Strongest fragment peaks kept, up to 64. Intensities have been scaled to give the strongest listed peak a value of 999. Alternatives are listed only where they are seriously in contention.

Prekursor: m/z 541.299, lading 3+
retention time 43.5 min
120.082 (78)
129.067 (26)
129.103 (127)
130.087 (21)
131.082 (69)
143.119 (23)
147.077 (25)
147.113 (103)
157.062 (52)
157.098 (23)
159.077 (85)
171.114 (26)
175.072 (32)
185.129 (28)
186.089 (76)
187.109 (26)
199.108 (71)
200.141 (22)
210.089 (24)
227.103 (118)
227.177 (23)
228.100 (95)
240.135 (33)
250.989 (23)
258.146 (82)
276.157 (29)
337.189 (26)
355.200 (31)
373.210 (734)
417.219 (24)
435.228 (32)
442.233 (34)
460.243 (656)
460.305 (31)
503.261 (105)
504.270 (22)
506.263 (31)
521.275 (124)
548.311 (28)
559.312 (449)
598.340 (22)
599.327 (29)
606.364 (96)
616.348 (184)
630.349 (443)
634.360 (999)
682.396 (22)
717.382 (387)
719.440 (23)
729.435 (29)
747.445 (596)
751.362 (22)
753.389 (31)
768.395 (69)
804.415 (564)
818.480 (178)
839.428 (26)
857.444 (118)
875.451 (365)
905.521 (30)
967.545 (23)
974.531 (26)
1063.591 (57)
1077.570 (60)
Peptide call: KAFSSLLASSAVSPEK, near certain
Chemical formula: C72H120N18O24; Calculated monoisotopic mass: 1620.8723 Da; Source protein: Interleukin-4 receptor subunit alpha (IL4R, P24394); Observed mass: 1620.875 Da
Peak annotations: 120.082: immonium F | 129.103: y1-H2O | 130.087: y1-NH3 | 131.082: int. AS-CO | 143.119: int. AV-CO | 147.077: int. SS-CO | 147.113: y1 | 157.062: int. SS-H2O | 159.077: int. AS | 171.114: int. AV | 175.072: int. SS | 185.129: int. LA | 187.109: y3 2+ | 199.108: int. PE-CO | 200.141: b2 | 227.103: int. PE | 227.177: int. LL | 258.146: y2-H2O | 276.157: y2 | 355.200: y3-H2O | 373.210: y3 | 417.219: b4-NH3 | 435.228: int. FSSL | 442.233: y4-H2O | 460.243: y4 | 503.261: b5-H2O | 521.275: b5 | 559.312: y5 | 606.364: a6 | 616.348: b6-H2O | 630.349: y6 | 634.360: b6 | 717.382: y7 | 729.435: b7-H2O | 747.445: b7 | 804.415: y8 | 818.480: b8 | 857.444: y9-H2O | 875.451: y9 | 905.521: b9 | 974.531: b10-H2O | 1063.591: b11

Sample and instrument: Biological source: Homo sapiens. Peptide fragmentation: HCD.